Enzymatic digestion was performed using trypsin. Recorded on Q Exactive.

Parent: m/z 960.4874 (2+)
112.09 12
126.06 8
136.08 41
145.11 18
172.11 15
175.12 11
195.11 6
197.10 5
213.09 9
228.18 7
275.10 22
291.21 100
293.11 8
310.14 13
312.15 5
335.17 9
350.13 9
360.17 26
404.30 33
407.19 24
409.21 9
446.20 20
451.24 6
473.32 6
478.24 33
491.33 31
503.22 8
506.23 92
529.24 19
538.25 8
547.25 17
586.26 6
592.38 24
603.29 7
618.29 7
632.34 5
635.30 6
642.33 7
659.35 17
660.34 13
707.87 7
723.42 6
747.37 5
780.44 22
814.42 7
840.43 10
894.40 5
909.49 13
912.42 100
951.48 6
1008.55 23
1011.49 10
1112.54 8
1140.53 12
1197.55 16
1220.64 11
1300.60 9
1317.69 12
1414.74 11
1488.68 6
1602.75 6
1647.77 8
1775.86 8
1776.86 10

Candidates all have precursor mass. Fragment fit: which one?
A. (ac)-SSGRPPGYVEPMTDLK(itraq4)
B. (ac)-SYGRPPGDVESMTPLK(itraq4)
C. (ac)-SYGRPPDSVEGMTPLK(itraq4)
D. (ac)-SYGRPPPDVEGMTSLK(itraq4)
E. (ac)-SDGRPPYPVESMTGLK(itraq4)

The answer is D.

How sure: 99%
Identified fragments:
  112.09 immonium R-17
  136.08 immonium Y
  145.11 intact tag
  195.11 internal-PP
  213.09 internal-PD
  275.10 b2-18
  291.21 y1
  293.11 b2
  310.14 internal-PPD
  312.15 internal-PDV
  350.13 b3
  404.30 y2
  407.19 internal-PPPD
  409.21 internal-PPDV
  473.32 y3-18
  478.24 a4
  491.33 y3
  506.23 b4
  538.25 internal-PPDVE
  586.26 b5-17
  592.38 y4
  603.29 b5
  635.30 internal-PPPDVE
  659.35 y11^2
  707.87 y12^2
  723.42 y5
  780.44 y6
  894.40 b8-18
  909.49 y7
  912.42 b8
  951.48 prec-18^2
  1008.55 y8
  1011.49 b9
  1112.54 a10
  1140.53 b10
  1197.55 b11
  1220.64 y10
  1317.69 y11
  1414.74 y12